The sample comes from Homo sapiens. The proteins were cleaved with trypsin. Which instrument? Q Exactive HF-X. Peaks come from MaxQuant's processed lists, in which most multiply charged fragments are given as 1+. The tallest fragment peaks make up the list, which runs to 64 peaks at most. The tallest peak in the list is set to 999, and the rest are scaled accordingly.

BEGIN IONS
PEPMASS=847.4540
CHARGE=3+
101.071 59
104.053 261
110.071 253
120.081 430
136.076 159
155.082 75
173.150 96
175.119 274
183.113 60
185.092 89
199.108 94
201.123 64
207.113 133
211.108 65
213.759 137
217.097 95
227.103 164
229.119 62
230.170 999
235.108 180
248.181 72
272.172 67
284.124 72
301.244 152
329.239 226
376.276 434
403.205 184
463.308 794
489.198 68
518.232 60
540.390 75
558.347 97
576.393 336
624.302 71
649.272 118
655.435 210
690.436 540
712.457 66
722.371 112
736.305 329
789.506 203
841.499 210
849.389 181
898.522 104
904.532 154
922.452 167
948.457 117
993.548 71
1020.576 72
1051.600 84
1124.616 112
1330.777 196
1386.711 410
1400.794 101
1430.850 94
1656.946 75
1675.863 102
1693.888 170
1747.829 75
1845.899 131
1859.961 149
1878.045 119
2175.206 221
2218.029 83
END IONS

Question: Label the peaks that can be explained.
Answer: 376.276 -> y1; 463.308 -> y2; 576.393 -> y3; 690.436 -> y4; 789.506 -> y5; 904.532 -> y6; 1051.600 -> y7; 1878.045 -> y13; 2175.206 -> y16; 235.108 -> b2; 1020.576 -> b7; 217.097 -> b2-18; 207.113 -> a2; 284.124 -> internal EGP; 489.198 -> internal PEFD; 655.435 -> internal PSLK(+229.16); 712.457 -> internal PSLK(+229.16)G; 841.499 -> internal PSLK(+229.16)GE; 104.053 -> M immonium; 120.081 -> F immonium; 230.170 -> cleaved tag

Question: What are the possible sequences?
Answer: FSMPSLK(+229.16)GEGPEFDVNLSK(+229.16) [almost certain, 99%]

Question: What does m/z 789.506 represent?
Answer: At m/z 789.506 the ion is y5, which denotes the last 5 residues (VNLSK), charge 1+.

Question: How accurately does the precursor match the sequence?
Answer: Error in ppm: +0.1 (calculated m/z 847.4539).

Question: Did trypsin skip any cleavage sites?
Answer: Cleavage was missed after K7, for a total of 1.

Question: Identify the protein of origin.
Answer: Neuroblast differentiation-associated protein AHNAK (AHNAK, Q09666), residues 1006 to 1024.